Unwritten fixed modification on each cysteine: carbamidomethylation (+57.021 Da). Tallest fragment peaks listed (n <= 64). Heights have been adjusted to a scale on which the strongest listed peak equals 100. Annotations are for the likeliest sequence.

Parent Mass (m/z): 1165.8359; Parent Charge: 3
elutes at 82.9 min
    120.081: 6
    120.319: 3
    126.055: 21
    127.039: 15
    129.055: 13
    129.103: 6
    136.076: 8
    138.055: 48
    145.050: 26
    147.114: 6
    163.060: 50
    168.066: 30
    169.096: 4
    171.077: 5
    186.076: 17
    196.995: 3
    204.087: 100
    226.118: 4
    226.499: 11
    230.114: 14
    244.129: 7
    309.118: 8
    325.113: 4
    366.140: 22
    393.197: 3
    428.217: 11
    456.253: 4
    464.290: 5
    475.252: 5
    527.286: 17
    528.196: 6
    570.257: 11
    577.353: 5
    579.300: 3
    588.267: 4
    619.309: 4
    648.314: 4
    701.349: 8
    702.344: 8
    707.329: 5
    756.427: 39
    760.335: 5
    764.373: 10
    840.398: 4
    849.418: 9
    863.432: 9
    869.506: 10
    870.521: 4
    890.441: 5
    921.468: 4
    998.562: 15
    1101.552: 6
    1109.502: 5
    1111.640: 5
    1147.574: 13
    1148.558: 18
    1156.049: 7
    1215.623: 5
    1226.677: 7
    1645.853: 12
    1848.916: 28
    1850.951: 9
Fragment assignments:
ion	m/z
y(1) +K	147.114
y(4) +NDV	475.252
y(7) +PAL	756.427
y(8) +L	869.506
y(9) +E	998.562
y(10) +I	1111.640
y(11) +D	1226.677
b(8)	890.441
y(1)-H2O	129.103
ox HexNAc fragment	138.055
ox HexNAc-2H2O	168.066
ox HexNAc-H2O	186.076
ox HexNAc	204.087
ox HexHexNAc	366.140
ox Hex2HexNAc	528.196
Y0	1645.853
Y1	1848.916
PA internal	169.096
immonium F	120.081
First choice: GNFTDIELPALNDVK plus an N-glycan near 1849 Da; its composition is open, taking the precursor as the M+1 isotope peak 0.90
Observed mass: 3494.486 Da

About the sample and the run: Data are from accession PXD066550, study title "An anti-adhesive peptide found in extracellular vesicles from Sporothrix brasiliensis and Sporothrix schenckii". Taxon: Sporothrix sp. Cleavage enzyme: trypsin. MS/MS on Orbitrap Exploris 480, fragmentation by HCD.